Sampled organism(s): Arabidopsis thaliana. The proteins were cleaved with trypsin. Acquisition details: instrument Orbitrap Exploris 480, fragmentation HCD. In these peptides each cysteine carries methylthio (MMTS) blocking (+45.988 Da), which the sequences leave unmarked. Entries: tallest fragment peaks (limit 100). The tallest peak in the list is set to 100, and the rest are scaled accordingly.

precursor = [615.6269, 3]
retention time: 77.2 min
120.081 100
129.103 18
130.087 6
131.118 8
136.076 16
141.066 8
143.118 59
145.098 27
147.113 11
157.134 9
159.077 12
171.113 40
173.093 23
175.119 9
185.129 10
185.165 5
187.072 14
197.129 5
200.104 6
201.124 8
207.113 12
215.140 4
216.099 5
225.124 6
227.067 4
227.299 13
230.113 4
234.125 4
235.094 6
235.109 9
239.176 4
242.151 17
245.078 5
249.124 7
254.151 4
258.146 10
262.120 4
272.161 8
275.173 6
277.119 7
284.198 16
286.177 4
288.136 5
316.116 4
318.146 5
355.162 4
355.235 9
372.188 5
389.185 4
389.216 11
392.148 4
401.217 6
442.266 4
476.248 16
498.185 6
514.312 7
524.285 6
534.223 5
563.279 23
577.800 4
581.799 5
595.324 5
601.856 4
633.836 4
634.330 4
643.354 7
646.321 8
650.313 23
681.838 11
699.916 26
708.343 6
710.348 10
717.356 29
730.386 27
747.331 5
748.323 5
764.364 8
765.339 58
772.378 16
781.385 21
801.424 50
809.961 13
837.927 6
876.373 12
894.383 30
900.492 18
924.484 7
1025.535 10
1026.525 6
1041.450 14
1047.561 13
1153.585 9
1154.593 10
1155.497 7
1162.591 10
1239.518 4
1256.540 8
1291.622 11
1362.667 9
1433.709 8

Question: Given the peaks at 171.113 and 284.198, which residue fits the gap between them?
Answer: The residue mass of leucine or isoleucine (L/I) is 113.084, which matches the gap of 113.085.

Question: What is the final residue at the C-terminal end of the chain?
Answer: Lysine (K)

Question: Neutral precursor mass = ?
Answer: The calculation (m/z − 1.00728) × 3 returns 1843.859 Da.

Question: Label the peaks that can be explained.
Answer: 147.113 = y1 +K; 275.173 = y2 +Q; 389.216 = y3 +N; 476.248 = y4 +S; 563.279 = y5 +S; 650.313 = y6 +S; 765.339 = y7 +D; 894.383 = y8 +E; 1041.450 = y9 +F; 1155.497 = y10 +N; 1256.540 = y11 +T; 171.113 = b2 +AV; 284.198 = b3 +I; 355.235 = b4 +A; 442.266 = b5 +S; 129.103 = y1-H2O; 130.087 = y1-NH3; 258.146 = y2-NH3; 372.188 = y3-NH3; 230.113 = y4-NH3^2; 747.331 = y7-H2O; 876.373 = y8-H2O; 1239.518 = y11-NH3; 143.118 = a2; 254.151 = internal IAS-H2O; 272.161 = internal IAS; 392.148 = internal FED; 120.081 = F immonium

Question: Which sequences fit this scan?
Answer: AVIASFTNFEDSSSNQK (0.99)